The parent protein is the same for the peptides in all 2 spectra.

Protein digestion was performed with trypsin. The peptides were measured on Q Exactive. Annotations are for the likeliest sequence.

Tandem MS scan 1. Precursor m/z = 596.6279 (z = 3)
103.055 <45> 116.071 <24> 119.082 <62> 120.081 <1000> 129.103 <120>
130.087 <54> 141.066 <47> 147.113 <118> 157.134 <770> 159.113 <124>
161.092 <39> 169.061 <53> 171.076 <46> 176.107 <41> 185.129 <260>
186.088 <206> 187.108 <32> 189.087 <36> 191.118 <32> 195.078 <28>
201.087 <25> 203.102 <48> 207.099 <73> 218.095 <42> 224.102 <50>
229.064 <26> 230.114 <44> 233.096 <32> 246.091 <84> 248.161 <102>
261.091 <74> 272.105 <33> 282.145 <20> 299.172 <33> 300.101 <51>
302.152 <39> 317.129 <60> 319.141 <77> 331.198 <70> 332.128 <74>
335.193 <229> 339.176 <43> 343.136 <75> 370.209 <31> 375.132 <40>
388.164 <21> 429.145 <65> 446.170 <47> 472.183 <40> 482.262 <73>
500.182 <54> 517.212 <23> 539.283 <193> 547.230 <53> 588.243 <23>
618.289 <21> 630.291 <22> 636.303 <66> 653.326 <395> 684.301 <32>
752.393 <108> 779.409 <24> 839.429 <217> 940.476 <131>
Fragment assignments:
m/z 147.11: y1
m/z 248.16: y2
m/z 335.19: y3
m/z 482.26: y4
m/z 539.28: y5
m/z 653.33: y6
m/z 752.39: y7
m/z 839.43: y8
m/z 940.48: y9
m/z 185.13: b2
m/z 370.21: b4
m/z 630.29: b6
m/z 129.10: y1-H2O
m/z 130.09: y1-NH3
m/z 116.07: y2-NH3²⁺
m/z 636.30: y6-NH3
m/z 684.30: b7-NH3
m/z 157.13: a2
m/z 159.11: SV-CO internal
m/z 161.09: TS-CO internal
m/z 171.08: TS-H2O internal
m/z 186.09: AN internal
m/z 187.11: SV internal
m/z 189.09: TS internal
m/z 201.09: EA internal
m/z 218.10: NM-CO internal
m/z 233.10: ME-CO internal
m/z 246.09: NM internal
m/z 261.09: ME internal
m/z 299.17: IAN internal
m/z 317.13: ANM internal
m/z 319.14: NGF internal
m/z 332.13: MEA internal
m/z 375.13: NME internal
m/z 446.17: ANME internal
m/z 120.08: immonium F
Ranked matches:
* AIANMEAFTSVNGFSTK | confident

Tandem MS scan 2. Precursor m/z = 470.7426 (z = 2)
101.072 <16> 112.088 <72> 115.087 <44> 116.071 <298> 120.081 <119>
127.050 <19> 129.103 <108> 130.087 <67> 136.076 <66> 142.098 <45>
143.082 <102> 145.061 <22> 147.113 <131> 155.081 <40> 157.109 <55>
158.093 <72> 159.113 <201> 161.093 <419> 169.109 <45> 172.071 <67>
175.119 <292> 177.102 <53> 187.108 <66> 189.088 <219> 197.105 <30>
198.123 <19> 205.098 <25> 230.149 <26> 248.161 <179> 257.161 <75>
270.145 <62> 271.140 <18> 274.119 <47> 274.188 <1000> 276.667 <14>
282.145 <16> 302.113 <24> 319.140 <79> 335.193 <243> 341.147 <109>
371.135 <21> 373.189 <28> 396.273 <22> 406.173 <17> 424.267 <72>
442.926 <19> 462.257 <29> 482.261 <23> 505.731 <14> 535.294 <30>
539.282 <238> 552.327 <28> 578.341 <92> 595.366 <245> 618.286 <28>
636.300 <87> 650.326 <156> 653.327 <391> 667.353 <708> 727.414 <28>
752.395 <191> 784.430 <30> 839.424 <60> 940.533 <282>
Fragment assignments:
m/z 147.11: y1
m/z 248.16: y2
m/z 335.19: y3
m/z 482.26: y4
m/z 539.28: y5
m/z 270.15: y5²⁺
m/z 653.33: y6
m/z 752.40: y7
m/z 839.42: y8
m/z 189.09: b2
m/z 129.10: y1-H2O
m/z 130.09: y1-NH3
m/z 230.15: y2-H2O
m/z 636.30: y6-NH3
m/z 161.09: a2
m/z 271.14: VNG internal
m/z 319.14: NGF internal
m/z 406.17: NGFS internal
m/z 120.08: immonium F
Ranked matches:
* TSVNGFSTK | confident

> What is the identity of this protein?
Sodium/glutamate symporter (HMPREF9195_01427, A0AA87NRC1, Treponema medium).

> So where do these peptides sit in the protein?
AIANMEAFTSVNGFSTK (357-373), TSVNGFSTK (365-373).

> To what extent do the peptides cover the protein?
17 of 403 residues (4%).